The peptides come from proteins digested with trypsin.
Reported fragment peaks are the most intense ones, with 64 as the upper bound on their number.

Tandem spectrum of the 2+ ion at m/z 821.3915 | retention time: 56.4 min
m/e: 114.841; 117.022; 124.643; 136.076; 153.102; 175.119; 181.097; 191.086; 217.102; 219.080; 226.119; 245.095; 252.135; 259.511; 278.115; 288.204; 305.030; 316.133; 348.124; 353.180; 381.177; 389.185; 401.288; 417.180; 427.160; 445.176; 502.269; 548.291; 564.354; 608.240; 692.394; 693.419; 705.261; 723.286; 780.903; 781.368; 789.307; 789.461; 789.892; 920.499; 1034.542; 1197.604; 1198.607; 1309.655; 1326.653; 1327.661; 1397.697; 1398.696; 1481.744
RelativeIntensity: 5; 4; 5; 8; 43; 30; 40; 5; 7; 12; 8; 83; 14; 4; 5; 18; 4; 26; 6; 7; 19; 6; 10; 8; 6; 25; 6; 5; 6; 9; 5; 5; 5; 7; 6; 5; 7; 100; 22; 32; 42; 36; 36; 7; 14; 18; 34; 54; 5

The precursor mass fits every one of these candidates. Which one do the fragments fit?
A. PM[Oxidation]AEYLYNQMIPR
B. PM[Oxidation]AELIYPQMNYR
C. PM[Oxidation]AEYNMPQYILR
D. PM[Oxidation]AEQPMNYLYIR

Final answer: C, PM[Oxidation]AEYNMPQYILR. b and y ion matches: 9 for A, 7 for B, 14 for C and 9 for D.

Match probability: 90%
Other candidates: P[Oxidation]MAEYNMPQYILR - 5%
Identified fragments, taking the likeliest candidate:
136.08,Y immonium
175.12,y1
181.10,b2-CH4SO
191.09,internal-M[Oxidation]A-CO
217.10,a2
219.08,internal-M[Oxidation]A
226.12,internal-PQ
245.10,b2
252.14,b3-CH4SO
278.12,internal-YN
288.20,y2
316.13,b3
348.12,internal-M[Oxidation]AE
381.18,b4-CH4SO
389.19,internal-PQY
401.29,y3
417.18,a4
445.18,b4
502.27,internal-PQYI
564.35,y4
608.24,b5
705.26,b6-NH3
789.46,y6
920.50,y7
1034.54,y8
1197.60,y9
1198.61,y9 isotope
1326.65,y10
1327.66,y10 isotope
1397.70,y11
1398.70,y11 isotope